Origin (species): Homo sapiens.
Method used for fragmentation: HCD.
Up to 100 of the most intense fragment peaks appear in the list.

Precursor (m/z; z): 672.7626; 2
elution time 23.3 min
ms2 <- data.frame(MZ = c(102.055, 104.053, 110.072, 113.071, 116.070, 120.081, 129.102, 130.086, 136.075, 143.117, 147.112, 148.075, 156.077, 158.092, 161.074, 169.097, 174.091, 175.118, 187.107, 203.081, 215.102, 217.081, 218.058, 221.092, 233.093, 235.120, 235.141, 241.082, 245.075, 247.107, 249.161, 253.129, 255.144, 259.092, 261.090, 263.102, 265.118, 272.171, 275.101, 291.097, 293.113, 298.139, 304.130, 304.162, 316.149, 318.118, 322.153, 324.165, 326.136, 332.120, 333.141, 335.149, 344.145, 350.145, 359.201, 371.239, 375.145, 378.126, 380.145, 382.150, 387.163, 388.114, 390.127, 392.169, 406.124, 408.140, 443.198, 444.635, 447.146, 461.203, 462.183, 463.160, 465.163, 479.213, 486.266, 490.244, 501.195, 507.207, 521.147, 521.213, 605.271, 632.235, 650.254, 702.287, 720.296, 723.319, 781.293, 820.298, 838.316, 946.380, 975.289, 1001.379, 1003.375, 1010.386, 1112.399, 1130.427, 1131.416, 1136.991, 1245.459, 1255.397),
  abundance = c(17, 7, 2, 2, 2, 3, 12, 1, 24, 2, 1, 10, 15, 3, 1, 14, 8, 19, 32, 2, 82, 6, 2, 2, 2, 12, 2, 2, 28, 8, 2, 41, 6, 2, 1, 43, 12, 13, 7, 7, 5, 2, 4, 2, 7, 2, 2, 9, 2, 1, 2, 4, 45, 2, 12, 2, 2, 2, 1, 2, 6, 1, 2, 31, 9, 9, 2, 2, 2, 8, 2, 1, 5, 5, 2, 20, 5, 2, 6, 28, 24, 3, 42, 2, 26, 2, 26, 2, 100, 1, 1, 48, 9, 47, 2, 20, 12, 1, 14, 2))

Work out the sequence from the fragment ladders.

The uncharged mass of the precursor at m/z 672.7626 (2+) is 1343.511 Da.

y ions, from the C-terminus, starting at water plus a proton (19.018):
y1 175.118: +156.100 = R
y2 335.149: +160.031 = C(+57.02)
y3 392.169: +57.020 = G
y4 521.213: +129.044 = E
y5 650.254: +129.041 = E
y6 781.293: +131.039 = M
y7 838.316: +57.023 = G
y8 1001.379: +163.063 = Y
y9 1130.427: +129.048 = E
y10 1245.459: +115.032 = D
What remains between the final y ion and the whole peptide (MH+)? 99.06 = V

b ions in order from the N-terminus, measured from a proton (1.007):
b2 215.102: +214.095 = tentatively D + V, order unknown
b3 344.145: +129.043 = E
b4 507.207: +163.062 = Y

Spectrum assigned to VDEYGMEEGC(cam)R (calc. 1343.512 Da).

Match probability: 0.99
Fragment annotation: 838.316 = y7; 215.102 = b2; 1001.379 = y8; 344.145 = b3; 650.254 = y5; 187.107 = a2; 392.169 = y3; 521.213 = y4; 245.075 = internal DE; 781.293 = y6; 136.075 = immonium Y; 1130.427 = y9; 175.118 = y1; 102.055 = immonium E; 1245.459 = y10; 265.118 = internal EY-CO; 408.140 = internal DEY; 316.149 = a3; 275.101 = internal EY-H2O; 104.053 = immonium M; 217.081 = internal DE-CO; 479.213 = a4; 293.113 = internal EY; 501.195 = y8++; 465.163 = internal DEYG; 335.149 = y2; 158.092 = y1-NH3; 326.136 = b3-H2O; 221.092 = internal YG; 390.127 = internal DEY-H2O; 507.207 = b4; 259.092 = internal EE; 218.058 = internal GC(cam); 233.093 = internal ME-CO; 820.298 = y7-H2O; 375.145 = y3-NH3; 382.150 = y6-H2O++; 241.082 = internal EE-H2O; 318.118 = y2-NH3; 261.090 = internal ME